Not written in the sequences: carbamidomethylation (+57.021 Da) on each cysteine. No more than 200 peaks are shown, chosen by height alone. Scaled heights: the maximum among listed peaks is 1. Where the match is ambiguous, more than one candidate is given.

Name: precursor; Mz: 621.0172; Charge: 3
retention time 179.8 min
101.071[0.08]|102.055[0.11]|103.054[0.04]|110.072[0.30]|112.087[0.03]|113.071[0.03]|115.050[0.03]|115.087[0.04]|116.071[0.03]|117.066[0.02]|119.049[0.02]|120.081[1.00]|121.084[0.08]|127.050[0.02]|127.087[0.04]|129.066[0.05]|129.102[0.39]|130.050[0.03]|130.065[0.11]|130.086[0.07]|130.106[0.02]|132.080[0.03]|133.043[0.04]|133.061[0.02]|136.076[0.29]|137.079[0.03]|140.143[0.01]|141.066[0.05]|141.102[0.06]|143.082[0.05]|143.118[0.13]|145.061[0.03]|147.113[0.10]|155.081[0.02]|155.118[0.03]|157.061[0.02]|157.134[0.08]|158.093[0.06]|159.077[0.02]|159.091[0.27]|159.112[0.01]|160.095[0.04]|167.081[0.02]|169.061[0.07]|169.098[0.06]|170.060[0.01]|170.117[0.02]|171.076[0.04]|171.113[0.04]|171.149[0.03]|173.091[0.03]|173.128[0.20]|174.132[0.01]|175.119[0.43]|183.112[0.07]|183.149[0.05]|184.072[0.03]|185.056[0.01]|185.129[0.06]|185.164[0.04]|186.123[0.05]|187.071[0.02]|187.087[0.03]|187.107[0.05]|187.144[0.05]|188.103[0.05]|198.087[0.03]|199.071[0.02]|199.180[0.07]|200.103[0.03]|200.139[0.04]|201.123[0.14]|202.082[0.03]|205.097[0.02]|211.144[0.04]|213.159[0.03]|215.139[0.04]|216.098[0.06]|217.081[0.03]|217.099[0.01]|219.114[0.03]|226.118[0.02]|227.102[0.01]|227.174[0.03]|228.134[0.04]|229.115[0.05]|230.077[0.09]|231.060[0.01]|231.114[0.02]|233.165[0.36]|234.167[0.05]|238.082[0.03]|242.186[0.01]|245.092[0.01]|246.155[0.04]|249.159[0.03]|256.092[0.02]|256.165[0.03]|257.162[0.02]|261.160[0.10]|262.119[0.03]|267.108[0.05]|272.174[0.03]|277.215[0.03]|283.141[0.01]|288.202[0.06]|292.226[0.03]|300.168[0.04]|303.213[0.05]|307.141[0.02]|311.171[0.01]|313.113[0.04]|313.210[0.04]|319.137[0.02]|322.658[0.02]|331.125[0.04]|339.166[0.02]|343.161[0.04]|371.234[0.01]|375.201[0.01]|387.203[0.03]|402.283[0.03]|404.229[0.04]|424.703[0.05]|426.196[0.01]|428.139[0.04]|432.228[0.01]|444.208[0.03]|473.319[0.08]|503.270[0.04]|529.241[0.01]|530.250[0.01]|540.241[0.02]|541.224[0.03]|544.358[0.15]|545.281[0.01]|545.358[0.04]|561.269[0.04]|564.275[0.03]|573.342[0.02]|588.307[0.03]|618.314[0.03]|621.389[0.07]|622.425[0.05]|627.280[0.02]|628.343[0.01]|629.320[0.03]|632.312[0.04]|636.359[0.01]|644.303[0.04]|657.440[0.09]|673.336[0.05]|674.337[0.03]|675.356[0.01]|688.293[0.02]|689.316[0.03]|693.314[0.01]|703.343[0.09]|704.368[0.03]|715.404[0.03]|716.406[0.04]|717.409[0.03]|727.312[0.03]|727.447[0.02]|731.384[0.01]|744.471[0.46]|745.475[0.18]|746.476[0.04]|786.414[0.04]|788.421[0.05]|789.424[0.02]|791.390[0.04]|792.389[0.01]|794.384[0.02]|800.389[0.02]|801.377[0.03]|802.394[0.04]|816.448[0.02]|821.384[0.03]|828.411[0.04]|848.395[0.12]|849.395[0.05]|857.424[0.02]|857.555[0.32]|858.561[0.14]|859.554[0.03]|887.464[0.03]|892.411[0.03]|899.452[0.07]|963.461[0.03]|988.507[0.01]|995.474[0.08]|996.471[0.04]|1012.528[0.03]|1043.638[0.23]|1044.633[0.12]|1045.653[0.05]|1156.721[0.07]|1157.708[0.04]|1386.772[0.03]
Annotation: 175.119 y1, 303.213 y2, 402.283 y3, 473.319 y4, 544.358 y5, 657.440 y6, 744.471 y7, 857.555 y8, 1043.638 y9, 1156.721 y10, 261.160 b2, 158.093 y1-NH3, 727.447 y7-NH3, 688.293 b6-NH3, 800.389 b7-H2O, 801.377 b7-NH3, 233.165 a2, 115.087 int(AA-CO), 143.082 int(AA), 143.118 int(AV-CO), 157.134 int(LA-CO), 171.113 int(AV), 173.128 int(IS-CO), 183.112 int(IS-H2O), 185.129 int(LA), 188.103 int(TN-CO), 198.087 int(TN-H2O), 199.071 int(N[Deamidated]T-H2O), 200.139 int(NL-CO), 201.123 int(IS), 216.098 int(TN), 217.081 int(N[Deamidated]T), 228.134 int(NL), 256.165 int(LAA), 272.174 int(LW-CO), 300.168 int(LW), 313.113 int(N[Deamidated]TN-H2O), 331.125 int(N[Deamidated]TN), 387.203 int(WIS), 112.087 imm R-NH3, 120.081 imm F, 159.091 imm W, 121.084 imm F 13C, 160.095 imm W 13C, 174.132 int(IS-CO) 13C, 234.167 a2 13C, 545.358 y5 13C, 745.475 y7 13C, 746.476 y7 13C2, 858.561 y8 13C, 1044.633 y9 13C
Shortlist:
#1 IFN[Deamidated]TNNLWISLAAVKR - 0.35
#2 IFNTN[Deamidated]NLWISLAAVKR - 0.30
#3 IFNTNN[Deamidated]LWISLAAVKR - 0.30
Same sequence; the site is what is uncertain.
Protein match: UTP--glucose-1-phosphate uridylyltransferase (UGP2, Q16851)
Protein positions: 326-341

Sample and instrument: Organism of origin: Homo sapiens. The protease used was trypsin. The fragmentation method was HCD.